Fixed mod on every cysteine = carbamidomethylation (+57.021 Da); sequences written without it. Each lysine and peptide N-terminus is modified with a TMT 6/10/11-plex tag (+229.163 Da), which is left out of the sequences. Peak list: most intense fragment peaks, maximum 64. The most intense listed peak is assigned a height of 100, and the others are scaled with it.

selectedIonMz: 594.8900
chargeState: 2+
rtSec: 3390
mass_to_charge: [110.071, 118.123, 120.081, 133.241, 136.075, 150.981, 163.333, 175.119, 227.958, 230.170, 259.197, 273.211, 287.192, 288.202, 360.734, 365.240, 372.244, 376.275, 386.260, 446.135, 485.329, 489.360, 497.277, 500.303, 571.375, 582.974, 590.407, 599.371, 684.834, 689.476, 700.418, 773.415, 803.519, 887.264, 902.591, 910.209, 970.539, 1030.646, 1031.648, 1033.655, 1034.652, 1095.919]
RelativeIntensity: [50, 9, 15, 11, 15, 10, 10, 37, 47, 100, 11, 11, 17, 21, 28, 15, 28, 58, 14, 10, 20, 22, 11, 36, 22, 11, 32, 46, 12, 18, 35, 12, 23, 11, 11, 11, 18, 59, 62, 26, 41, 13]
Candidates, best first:
  GVNVTLK (confidence 99%)
Modified residues: only the fixed ones
Formula: C48[13C]8H99N11[15N]2O14
Precursor error: +0.9 ppm
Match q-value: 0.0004
Precursor neutral mass: 1187.765 Da
Order not shown by the fragments: none
Ion assignments: {"230.170": "whole tag", "259.197": "a1", "287.192": "b1", "376.275": "y1", "386.260": "b2", "489.360": "y2", "500.303": "b3", "571.375": "a4", "590.407": "y3", "599.371": "b4", "689.476": "y4", "700.418": "b5", "803.519": "y5", "902.591": "y6"}

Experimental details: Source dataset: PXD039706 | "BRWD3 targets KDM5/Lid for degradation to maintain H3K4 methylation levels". The biological material was derived from Drosophila melanogaster. Digestion protease: trypsin. Peptides were fragmented with HCD and the spectra were recorded on Orbitrap Fusion.